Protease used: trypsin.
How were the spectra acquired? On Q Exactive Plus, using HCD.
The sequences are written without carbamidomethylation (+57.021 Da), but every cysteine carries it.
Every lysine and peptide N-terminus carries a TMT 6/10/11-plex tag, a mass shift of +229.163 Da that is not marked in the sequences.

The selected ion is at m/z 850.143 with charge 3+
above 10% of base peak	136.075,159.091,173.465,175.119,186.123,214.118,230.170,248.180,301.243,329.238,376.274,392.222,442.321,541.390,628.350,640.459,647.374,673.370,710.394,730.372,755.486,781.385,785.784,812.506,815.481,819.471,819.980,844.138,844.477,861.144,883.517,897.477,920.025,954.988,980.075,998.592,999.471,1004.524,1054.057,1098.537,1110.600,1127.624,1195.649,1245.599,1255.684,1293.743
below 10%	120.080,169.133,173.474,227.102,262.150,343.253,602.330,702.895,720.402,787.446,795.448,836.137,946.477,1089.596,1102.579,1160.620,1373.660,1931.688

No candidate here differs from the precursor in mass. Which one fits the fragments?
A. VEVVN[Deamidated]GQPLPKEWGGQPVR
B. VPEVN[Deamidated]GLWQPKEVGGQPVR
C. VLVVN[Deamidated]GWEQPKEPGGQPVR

C.

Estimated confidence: high, 99%
Fragment annotation: 175.12 [y1+], 186.12 [y3++], 710.39 [y7+], 1293.74 [y10+], 647.37 [y10++], 897.48 [y14++], 954.99 [y15++], 1004.52 [y16++], 1054.06 [y17++], 1110.60 [y18++], 329.24 [b1+], 442.32 [b2+], 541.39 [b3+], 640.46 [b4+], 755.49 [b5+], 812.51 [b6+], 998.59 [b7+], 1127.62 [b8+], 1255.68 [b9+], 920.03 [b12++], 1089.60 [b16++], 702.90 [y11-NH3++], 946.48 [y15-NH3++], 301.24 [a1+], 844.14 [precursor-H2O+++], 844.48 [precursor-NH3+++], 227.10 [int EP], 795.45 [int PKEPGG], 159.09 [immonium W], 230.17 [whole tag]